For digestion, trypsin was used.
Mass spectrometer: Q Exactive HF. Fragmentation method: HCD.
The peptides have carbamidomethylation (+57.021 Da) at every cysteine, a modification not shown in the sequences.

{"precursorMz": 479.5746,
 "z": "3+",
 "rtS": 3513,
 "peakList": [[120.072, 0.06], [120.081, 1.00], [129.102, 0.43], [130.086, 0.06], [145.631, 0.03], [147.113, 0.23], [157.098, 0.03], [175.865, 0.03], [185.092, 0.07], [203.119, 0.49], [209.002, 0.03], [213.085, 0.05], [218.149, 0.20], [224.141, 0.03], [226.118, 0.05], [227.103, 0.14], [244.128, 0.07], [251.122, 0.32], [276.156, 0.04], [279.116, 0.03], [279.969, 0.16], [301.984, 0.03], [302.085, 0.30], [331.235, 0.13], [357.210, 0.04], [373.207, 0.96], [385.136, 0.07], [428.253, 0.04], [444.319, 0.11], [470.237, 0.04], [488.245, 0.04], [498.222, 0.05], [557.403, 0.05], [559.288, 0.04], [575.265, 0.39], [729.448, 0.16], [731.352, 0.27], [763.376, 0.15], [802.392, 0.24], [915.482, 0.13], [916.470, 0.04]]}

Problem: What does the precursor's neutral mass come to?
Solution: Subtract 1.00728 from the m/z and multiply the result by 3: 1435.702 Da.

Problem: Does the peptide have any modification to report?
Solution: No, there is none to report.

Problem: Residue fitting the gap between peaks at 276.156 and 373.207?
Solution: A difference of 97.051 is observed; it matches proline (P), residue mass 97.053.

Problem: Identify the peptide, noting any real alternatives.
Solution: {"FMDKLAGVSDPEK": "99%"}

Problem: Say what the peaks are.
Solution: 147.113: y_1+ | 276.156: y_2+ | 373.207: y_3+ | 575.265: y_5+ | 731.352: y_7+ | 802.392: y_8+ | 915.482: y_9+ | 279.116: b_2+ | 763.376: b_7+ | 129.102: y_1-H2O+ | 130.086: y_1-NH3+ | 251.122: a_2+ | 157.098: GV internal | 185.092: DP-CO internal | 213.085: DP internal | 227.103: PE internal | 244.128: DK internal | 357.210: DKL internal | 120.081: imm F
Apparently also in the isolation window: ETGDLLIAK, 2+, precursor 480.27. Ions: 218.149: y_2+ | 331.235: y_3+ | 444.319: y_4+ | 557.403: y_5+ | 729.448: y_7+